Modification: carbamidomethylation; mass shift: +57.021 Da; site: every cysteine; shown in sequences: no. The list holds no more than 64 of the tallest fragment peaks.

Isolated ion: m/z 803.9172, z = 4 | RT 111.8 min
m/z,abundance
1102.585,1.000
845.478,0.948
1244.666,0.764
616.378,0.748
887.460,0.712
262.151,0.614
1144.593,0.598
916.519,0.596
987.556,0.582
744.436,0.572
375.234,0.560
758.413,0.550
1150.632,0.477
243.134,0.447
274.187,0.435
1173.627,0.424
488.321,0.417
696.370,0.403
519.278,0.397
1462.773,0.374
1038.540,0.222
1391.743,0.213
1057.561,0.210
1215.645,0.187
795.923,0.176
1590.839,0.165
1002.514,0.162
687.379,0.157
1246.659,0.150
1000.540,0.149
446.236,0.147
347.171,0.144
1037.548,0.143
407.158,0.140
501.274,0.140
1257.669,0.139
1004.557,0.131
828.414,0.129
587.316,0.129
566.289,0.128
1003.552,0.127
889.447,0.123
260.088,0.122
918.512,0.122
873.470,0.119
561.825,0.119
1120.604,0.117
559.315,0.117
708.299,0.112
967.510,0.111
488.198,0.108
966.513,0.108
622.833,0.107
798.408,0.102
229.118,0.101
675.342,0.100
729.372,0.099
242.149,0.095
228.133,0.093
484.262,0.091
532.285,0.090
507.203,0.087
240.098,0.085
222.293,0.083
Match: LELAQYREVAAFAQFGSDLDAATQQLLSR with an M+1 precursor
Assignment confidence: 90%
Modifications: none
Chemical formula: C142H223N39O46
Calculated monoisotopic mass: 3210.6309 Da
Explained intensity: 58%
Protein match: ATP synthase F(1) complex subunit alpha, mitochondrial (ATP5F1A, P25705)
Protein positions: 435-463
Organism: Homo sapiens
Residues the ladder does not order: L1-E2, L3-V9, F15-D20, S28-R29
Fragment assignments: 1102.585 -> b9, 845.478 -> y7, 1244.666 -> b11, 616.378 -> y5, 262.151 -> y2, 916.519 -> y8, 987.556 -> y9, 744.436 -> y6, 375.234 -> y3, 243.134 -> b2, 1173.627 -> b10, 488.321 -> y4, 696.370 -> b12^2+, 1462.773 -> b13, 1391.743 -> b12, 795.923 -> b14^2+, 1590.839 -> b14, 347.171 -> internal-FAQ, 407.158 -> internal-FGSD, 587.316 -> b10^2+, 889.447 -> b16-17^2+, 260.088 -> internal-GSD, 622.833 -> b11^2+, 229.118 -> internal-EV, 729.372 -> y14-17^2+, 242.149 -> internal-QL

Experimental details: Sample organism: Homo sapiens. Experimental condition: material: lung tissue; clinical group: adjacent non-malignant lung tissue; method: nanoLC-MS/MS, Q Exactive Plus, data-dependent, label-free. Protease: trypsin. The technique used to fragment the peptides was HCD.